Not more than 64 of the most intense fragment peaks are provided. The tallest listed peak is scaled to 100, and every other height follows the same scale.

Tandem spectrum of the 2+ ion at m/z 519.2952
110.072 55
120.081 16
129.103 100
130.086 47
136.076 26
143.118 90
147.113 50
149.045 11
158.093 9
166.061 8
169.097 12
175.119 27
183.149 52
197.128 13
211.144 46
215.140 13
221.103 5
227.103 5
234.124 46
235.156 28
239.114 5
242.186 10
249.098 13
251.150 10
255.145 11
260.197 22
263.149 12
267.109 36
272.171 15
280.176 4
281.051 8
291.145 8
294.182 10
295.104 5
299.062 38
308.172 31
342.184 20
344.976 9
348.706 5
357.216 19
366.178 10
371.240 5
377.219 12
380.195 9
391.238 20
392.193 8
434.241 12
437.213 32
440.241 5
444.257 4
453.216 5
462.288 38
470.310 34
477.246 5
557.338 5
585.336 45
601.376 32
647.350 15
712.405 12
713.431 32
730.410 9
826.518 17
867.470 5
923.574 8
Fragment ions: 110.072 is imm. H | 129.103 is y1-H2O | 130.086 is y1-NH3 | 143.118 is a1 | 147.113 is y1 | 242.186 is y2-H2O | 260.197 is y2 | 280.176 is a2 | 308.172 is b2 | 342.184 is internal PIM | 391.238 is y3 | 434.241 is y7^2 | 437.213 is b3 | 477.246 is internal HEPI | 601.376 is y5 | 647.350 is b5 | 712.405 is y6-H2O | 730.410 is y6 | 867.470 is y7
Rank 1: (cam)-IHEPIMLK
P(correct): 85%
Mods: carbamidomethylation on the N-terminus; Calculated mass: 1036.5739 Da; Error: +1.8 ppm; Intensity explained: 43%; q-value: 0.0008; Protein: Eukaryotic translation initiation factor 3 subunit A (EIF3A, Q14152); Location: 46-53; Species: Homo sapiens

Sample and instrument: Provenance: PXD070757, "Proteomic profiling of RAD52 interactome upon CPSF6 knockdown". Organism: Homo sapiens. Recorded for this sample: strain: HEK293T; material: cells; treatment: RAD52-FLAG bait; extract: anti-FLAG immunoprecipitation. Peptides were produced with trypsin as the protease. Acquisition: HCD on Q Exactive.